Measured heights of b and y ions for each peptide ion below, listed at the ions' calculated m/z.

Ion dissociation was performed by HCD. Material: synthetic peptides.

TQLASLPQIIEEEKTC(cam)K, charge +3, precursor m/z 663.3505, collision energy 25
'147.113','1' y1
'230.114','100' b2
'307.143','2' y2
'343.198','23' b3
'408.191','3' y3
'414.235','6' b4
'518.753','2' y8 2+
'536.286','2' y4
'614.351','2' b6
'665.329','2' y5
'687.850','64' y11 2+
'744.392','11' y12 2+
'787.908','31' y13 2+
'794.371','3' y6
'823.427','60' y14 2+
'879.969','93' y15 2+
'923.414','6' y7
'1036.498','6' y8
'1149.582','2' y9
'1374.693','9' y11

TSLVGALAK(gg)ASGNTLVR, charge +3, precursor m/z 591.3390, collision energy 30
'175.119','15' y1
'189.087','29' b2
'274.187','7' y2
'302.171','27' b3
'387.271','5' y3
'401.239','6' b4
'488.319','18' y4
'529.298','3' b6
'530.299','30' y9 2+
'565.817','27' y10 2+
'602.362','9' y5
'622.359','15' y11 2+
'657.878','10' y12 2+
'659.383','32' y6
'686.389','46' y13 2+
'735.923','32' y14 2+
'746.416','75' y7
'792.465','14' y15 2+
'799.449','5' b16 2+
'817.453','100' y8
'835.981','3' y16 2+
'1059.591','31' y9
'1130.628','19' y10

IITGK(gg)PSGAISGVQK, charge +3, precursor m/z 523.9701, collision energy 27
'147.113','3' y1
'227.175','31' b2
'275.171','4' y2
'316.192','2' y6 2+
'328.223','3' b3
'374.240','1' y3
'431.261','8' y4
'472.264','13' y10 2+
'518.293','33' y5
'593.333','18' y11 2+
'621.844','6' y12 2+
'627.382','3' b5
'631.377','13' y6
'672.367','66' y13 2+
'702.414','5' y7
'728.910','13' y14 2+
'759.436','10' y8
'846.468','6' y9
'939.526','4' b9
'943.521','100' y10

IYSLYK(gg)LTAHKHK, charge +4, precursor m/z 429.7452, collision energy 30
'147.113','88' y1
'277.155','18' b2
'284.172','40' y2
'361.209','9' y6 2+
'364.187','27' b3
'412.267','12' y3
'417.751','25' y7 2+
'451.598','9' y10 3+
'538.820','54' y8 2+
'549.326','17' y4
'620.363','100' y5
'676.893','38' y10 2+
'720.410','47' y11 2+
'721.410','50' y6
'834.494','35' y7

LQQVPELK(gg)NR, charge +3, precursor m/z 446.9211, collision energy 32
'175.119','15' y1
'242.150','44' b2
'266.154','2' y3 2+
'289.162','39' y2
'322.696','5' y4 2+
'370.208','54' b3
'435.743','81' y6 2+
'469.277','32' b4
'485.277','4' y7 2+
'531.300','74' y3
'549.307','2' y8 2+
'566.330','3' b5
'644.384','70' y4
'695.372','7' b6
'773.426','37' y5
'870.479','100' y6
'969.548','6' y7

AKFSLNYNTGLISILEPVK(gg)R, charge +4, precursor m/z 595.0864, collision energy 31
'175.119','5' y1
'200.139','7' b2
'307.193','40' y4 2+
'331.187','1' b6 2+
'347.208','1' b3
'412.719','1' b7 2+
'417.257','6' y2
'428.256','4' y6 2+
'434.240','2' b4
'484.798','1' y7 2+
'516.325','5' y3
'520.264','2' b9 2+
'528.314','3' y8 2+
'547.324','4' b5
'584.856','3' y9 2+
'605.317','2' b11 2+
'613.378','100' y4
'661.367','8' b6
'669.909','3' y11 2+
'705.375','2' b13 2+
'720.433','2' y12 2+
'742.421','32' y5
'777.454','2' y13 2+
'824.430','5' b7
'855.505','24' y6
'938.473','2' b8
'968.589','4' y7
'1055.621','11' y8
'1096.542','2' b10
'1168.705','2' y9
'1209.626','2' b11

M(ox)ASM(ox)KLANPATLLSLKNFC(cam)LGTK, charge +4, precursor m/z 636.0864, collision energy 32
'147.113','16' y1
'219.080','21' b2
'248.160','5' y2
'305.182','15' y3
'306.112','4' b3
'347.667','4' b6 2+
'383.185','9' b7 2+
'418.266','9' y4
'440.207','4' b8 2+
'453.147','5' b4
'484.255','8' y8 2+
'488.733','5' b9 2+
'524.252','4' b10 2+
'540.797','6' y9 2+
'554.980','43' y15 3+
'574.776','2' b11 2+
'578.297','12' y5
'581.242','6' b5
'584.313','23' y10 2+
'631.318','5' b12 2+
'640.855','28' y11 2+
'694.326','8' b6
'697.066','4' y19 3+
'697.397','24' y12 2+
'725.365','19' y6
'731.376','4' b14 2+
'746.078','3' y20 3+
'747.921','67' y13 2+
'765.363','18' b7
'775.089','14' y21 3+
'783.440','30' y14 2+
'798.768','4' y22 3+
'831.966','100' y15 2+
'839.408','45' y7
'879.406','17' b8
'888.987','14' y16 2+
'924.506','14' y17 2+
'967.503','28' y8
'981.048','6' y18 2+
'1045.096','4' y19 2+
'1080.587','8' y9
'1167.619','29' y10
'1280.703','11' y11
'1393.787','6' y12
'1494.835','3' y13

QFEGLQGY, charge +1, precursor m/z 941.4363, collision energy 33
'182.081','93' y1
'239.103','11' y2
'276.134','100' b2
'367.161','85' y3
'405.177','85' b3
'462.198','81' b4
'480.245','11' y4
'537.267','7' y5
'575.282','70' b5
'666.309','7' y6
'703.341','19' b6
'760.362','22' b7

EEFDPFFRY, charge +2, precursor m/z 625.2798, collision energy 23
'182.081','5' y1
'259.092','38' b2
'338.182','19' y2
'365.190','62' y5 2+
'406.161','5' b3
'422.703','12' y6 2+
'485.251','18' y3
'496.237','10' y7 2+
'521.188','10' b4
'534.743','3' b8 2+
'632.319','9' y4
'729.372','100' y5
'844.399','21' y6
'912.377','1' b7
'991.467','23' y7

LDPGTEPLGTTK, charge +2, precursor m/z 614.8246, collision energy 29
'229.118','4' b2
'248.160','1' y2
'406.230','2' y4
'500.769','100' y10 2+
'558.283','3' y11 2+
'616.366','16' y6
'745.409','4' y7
'846.457','6' y8
'903.478','11' y9
'1000.531','11' y10

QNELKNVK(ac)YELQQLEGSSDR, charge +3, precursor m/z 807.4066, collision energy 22
'175.119','6' y1
'243.109','4' b2
'290.146','4' y2
'372.151','5' b3
'377.178','17' y3
'446.212','8' y8 2+
'464.210','14' y4
'485.235','8' b4
'498.777','16' b8 2+
'510.241','18' y9 2+
'521.231','81' y5
'566.783','15' y10 2+
'580.309','15' b9 2+
'613.330','2' b5
'631.305','6' y11 2+
'644.830','68' b10 2+
'650.274','100' y6
'701.372','46' b11 2+
'712.836','13' y12 2+
'727.373','2' b6
'763.358','83' y7
'765.402','56' b12 2+
'797.889','10' y13 2+
'826.442','17' b7
'829.431','67' b13 2+
'885.973','57' b14 2+
'891.417','75' y8
'904.445','3' y15 2+
'950.494','43' b15 2+
'968.492','7' y16 2+
'979.005','8' b16 2+
'996.547','15' b8
'1019.475','58' y9
'1022.521','8' b17 2+
'1025.034','6' y17 2+
'1066.037','1' b18 2+
'1089.556','7' y18 2+
'1123.550','3' b19 2+
'1132.559','28' y10
'1146.577','1' y19 2+
'1159.611','11' b9
'1261.602','14' y11
'1288.653','13' b10
'1401.737','11' b11
'1424.665','12' y12
'1529.796','5' b12

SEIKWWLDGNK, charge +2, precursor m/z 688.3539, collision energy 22
'147.113','9' y1
'217.082','29' b2
'261.156','3' y2
'318.177','45' y3
'330.166','17' b3
'433.204','16' y4
'458.261','18' b4
'523.775','26' y8 2+
'546.288','13' y5
'580.317','100' y9 2+
'644.340','31' b5
'732.367','42' y6
'830.420','12' b6
'918.447','78' y7
'943.504','10' b7
'1046.542','23' y8
'1058.531','31' b8
'1159.626','4' y9
'1229.595','4' b10

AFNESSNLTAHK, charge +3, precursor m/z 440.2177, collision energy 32
'147.113','18' y1
'219.113','39' b2
'228.632','2' y4 2+
'284.172','65' y2
'285.174','7' y5 2+
'333.156','6' b3
'342.195','3' y6 2+
'355.209','38' y3
'385.711','10' y7 2+
'429.227','11' y8 2+
'456.257','82' y4
'462.198','2' b4
'493.749','7' y9 2+
'550.770','12' y10 2+
'569.341','33' y5
'624.304','6' y11 2+
'683.383','32' y6
'770.416','51' y7
'857.448','100' y8
'986.490','12' y9

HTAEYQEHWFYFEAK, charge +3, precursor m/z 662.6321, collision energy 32
'147.113','53' y1
'218.150','100' y2
'239.114','66' b2
'310.151','4' b3
'347.193','15' y3
'365.661','2' b6 2+
'439.194','16' b4
'494.261','22' y4
'498.712','38' b8 2+
'564.269','15' y8 2+
'591.752','32' b9 2+
'602.257','13' b5
'628.790','2' y9 2+
'665.286','40' b10 2+
'692.820','2' y10 2+
'730.315','16' b6
'746.818','29' b11 2+
'774.351','11' y11 2+
'804.393','41' y6
'820.352','10' b12 2+
'838.873','5' y12 2+
'859.358','35' b7
'874.391','19' y13 2+
'884.873','9' b13 2+
'920.392','2' b14 2+
'924.915','15' y14 2+
'990.472','37' y7
'996.417','13' b8
'1127.531','13' y8
'1182.496','2' b9
'1256.573','8' y9
'1329.565','2' b10
'1384.632','3' y10
'1492.628','1' b11
'1547.695','2' y11